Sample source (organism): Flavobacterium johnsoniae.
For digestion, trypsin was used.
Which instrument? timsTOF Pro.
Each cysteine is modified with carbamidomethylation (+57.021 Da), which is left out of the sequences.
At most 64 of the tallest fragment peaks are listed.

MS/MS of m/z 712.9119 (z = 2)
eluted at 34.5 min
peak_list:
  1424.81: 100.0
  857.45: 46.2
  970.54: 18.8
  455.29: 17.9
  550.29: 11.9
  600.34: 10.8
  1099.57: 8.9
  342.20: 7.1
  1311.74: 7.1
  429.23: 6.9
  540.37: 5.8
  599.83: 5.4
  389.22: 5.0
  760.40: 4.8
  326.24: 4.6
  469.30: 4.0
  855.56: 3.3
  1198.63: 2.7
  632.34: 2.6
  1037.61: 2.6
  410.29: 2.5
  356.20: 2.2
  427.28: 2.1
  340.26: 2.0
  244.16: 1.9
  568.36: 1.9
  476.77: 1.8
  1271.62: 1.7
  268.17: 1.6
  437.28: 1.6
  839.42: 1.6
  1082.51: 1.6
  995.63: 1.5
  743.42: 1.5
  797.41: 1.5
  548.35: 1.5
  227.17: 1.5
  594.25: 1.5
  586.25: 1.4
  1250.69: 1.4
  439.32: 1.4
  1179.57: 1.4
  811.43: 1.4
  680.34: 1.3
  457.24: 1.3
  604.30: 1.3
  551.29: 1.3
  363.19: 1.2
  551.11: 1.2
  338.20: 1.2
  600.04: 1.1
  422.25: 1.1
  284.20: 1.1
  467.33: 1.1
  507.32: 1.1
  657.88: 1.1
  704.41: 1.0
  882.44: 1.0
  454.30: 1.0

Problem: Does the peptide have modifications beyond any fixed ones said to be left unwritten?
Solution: None.

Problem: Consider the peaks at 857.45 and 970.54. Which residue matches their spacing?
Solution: The interval measures 113.09 and matches leucine or isoleucine (L/I), residue mass 113.08.

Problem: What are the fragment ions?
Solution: 1424.81 = prec; 857.45 = y8; 970.54 = y9; 455.29 = b4; 550.29 = y10^2+; 1099.57 = y10; 342.20 = LVE internal; 1311.74 = y12; 429.23 = y8^2+; 599.83 = y11^2+; 389.22 = y3; 760.40 = y7; 326.24 = b3; 1198.63 = y11; 632.34 = y5; 476.77 = y9-18^2+; 437.28 = b4-18; 839.42 = y8-18; 1250.69 = b12

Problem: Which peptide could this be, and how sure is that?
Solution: ILVELPGAKDVDR
Match probability: 0.99

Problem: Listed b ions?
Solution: b3, b4 and b12.

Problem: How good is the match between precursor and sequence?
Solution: The error is +4.0 ppm relative to the theoretical m/z of 712.9090.

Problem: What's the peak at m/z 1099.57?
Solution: Identity of m/z 1099.57: y10 - the last 10 residues (ELPGAKDVDR), charge 1+.